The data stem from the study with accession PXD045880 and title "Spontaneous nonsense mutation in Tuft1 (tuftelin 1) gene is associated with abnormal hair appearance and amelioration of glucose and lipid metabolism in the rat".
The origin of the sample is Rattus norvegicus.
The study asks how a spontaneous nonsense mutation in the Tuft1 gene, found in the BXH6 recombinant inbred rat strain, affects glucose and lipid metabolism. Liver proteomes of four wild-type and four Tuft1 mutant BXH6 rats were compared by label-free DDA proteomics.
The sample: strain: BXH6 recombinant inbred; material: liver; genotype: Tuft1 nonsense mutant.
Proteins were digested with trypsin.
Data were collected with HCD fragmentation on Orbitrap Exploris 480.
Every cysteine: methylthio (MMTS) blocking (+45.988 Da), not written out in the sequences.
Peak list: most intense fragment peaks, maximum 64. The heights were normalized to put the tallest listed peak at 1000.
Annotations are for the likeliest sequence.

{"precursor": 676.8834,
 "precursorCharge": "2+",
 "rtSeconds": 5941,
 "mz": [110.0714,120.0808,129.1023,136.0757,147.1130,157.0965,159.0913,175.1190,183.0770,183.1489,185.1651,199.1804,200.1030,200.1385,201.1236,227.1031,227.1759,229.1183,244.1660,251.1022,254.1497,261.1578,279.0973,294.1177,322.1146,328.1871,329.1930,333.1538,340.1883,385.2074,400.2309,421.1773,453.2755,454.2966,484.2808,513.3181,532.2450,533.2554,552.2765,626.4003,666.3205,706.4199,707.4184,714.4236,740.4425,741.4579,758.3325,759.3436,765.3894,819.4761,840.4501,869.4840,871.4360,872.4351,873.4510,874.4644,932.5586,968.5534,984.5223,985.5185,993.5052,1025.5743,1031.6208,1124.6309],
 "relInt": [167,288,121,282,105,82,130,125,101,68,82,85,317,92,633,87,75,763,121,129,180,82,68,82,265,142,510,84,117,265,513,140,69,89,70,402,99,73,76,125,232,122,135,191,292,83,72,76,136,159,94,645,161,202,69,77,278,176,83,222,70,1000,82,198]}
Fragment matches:
y1 175.12
y3 329.19
y4 400.23
y5 513.32
y6 626.40
y7 740.44
y8 869.48
y9 968.55
y10 1025.57
b2 229.12
b3 328.19
b4 385.21
b5 484.28
b8 840.45
a2 201.12
int VG-CO 129.10
int VG 157.10
int LI-CO 199.18
int LI 227.18
Candidate: DLVGVENLIAPGR - very high
Modifications: none | Molecular formula: C59H101N17O19 | Precursor mass error: +4.6 ppm | Matched intensity: 50% | Bond coverage: 10 of 12 | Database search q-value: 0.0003 | Protein: FERM, ARHGEF and pleckstrin domain-containing protein 2 (Farp2, D3ZFK8) | Position in protein: 740-752 | Protein's organism: Rattus norvegicus | Observed mass: 1351.752 Da | Order not fixed by the main ion series: D1-L2, P11-G12